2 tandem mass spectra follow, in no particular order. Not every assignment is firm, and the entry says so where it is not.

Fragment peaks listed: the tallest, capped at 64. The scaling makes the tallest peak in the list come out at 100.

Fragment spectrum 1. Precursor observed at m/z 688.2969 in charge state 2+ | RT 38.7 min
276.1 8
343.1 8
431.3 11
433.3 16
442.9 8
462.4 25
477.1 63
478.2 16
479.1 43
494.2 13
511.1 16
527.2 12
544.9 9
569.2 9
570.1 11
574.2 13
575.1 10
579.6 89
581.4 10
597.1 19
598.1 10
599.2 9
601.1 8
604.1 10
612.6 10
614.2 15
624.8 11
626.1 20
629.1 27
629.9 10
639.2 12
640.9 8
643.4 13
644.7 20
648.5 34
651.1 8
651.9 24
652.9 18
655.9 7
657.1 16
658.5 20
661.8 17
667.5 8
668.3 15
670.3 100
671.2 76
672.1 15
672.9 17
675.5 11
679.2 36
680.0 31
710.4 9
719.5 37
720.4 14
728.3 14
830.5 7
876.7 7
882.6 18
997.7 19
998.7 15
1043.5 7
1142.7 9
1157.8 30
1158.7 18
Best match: SMC[+57.0215]DYASVEVSK
How sure: very strong, 99%
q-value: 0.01
Fragment ions:
462.4  y4
648.5  y6
719.5  y7
882.6  y8
997.7  y9
1157.8  y10
579.6  y10 2+
494.2  b4
657.1  b5
728.3  b6
1043.5  b9
1142.7  b10
639.2  b5-H2O
710.4  b6-H2O
679.2  prec-H2O 2+
720.4  y7 isotope
998.7  y9 isotope
1158.7  y10 isotope

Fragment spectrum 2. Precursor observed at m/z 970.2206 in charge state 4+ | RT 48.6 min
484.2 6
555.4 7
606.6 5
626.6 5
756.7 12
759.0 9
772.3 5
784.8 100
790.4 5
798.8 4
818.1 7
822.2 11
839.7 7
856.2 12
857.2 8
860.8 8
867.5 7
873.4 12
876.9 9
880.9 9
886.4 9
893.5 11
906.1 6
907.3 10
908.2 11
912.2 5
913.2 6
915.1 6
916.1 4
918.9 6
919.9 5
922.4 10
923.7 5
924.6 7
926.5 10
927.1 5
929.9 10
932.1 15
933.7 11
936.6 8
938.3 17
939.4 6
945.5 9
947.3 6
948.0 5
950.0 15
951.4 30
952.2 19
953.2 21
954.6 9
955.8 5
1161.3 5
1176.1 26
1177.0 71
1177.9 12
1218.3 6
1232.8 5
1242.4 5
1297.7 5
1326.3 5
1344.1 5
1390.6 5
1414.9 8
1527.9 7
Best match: VGANGEVETLEQGELPPQEDPSWQKDPDYQPPAKK as its M+1 isotope
How sure: weak, 45%
Other contenders: VGANGEVETLEQGELPPQEDPSWQKDPDYQ[+0.9840]PPAKK (very weak, 5%); none of these (weak, 50%)
Fragment ions for the leading candidate:
1414.9  y12
1176.1  y20 2+
784.8  y20 3+
1232.8  y21 2+
822.2  y21 3+
860.8  b17 2+

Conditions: Sampled organism(s): Homo sapiens. Recorded for this sample: strain: HEK293T; material: cells; genotype: transient expression of SFB-tagged CTCF; treatment: untreated; dose: 0 Gy; extract: SFB tandem affinity pull-down (streptavidin, S-protein), in-gel trypsin digest. Digestion of the proteins employed trypsin. Instrument = Orbitrap Fusion Lumos; fragmentation = CID. Expect fragment mass errors of up to 0.5 m/z.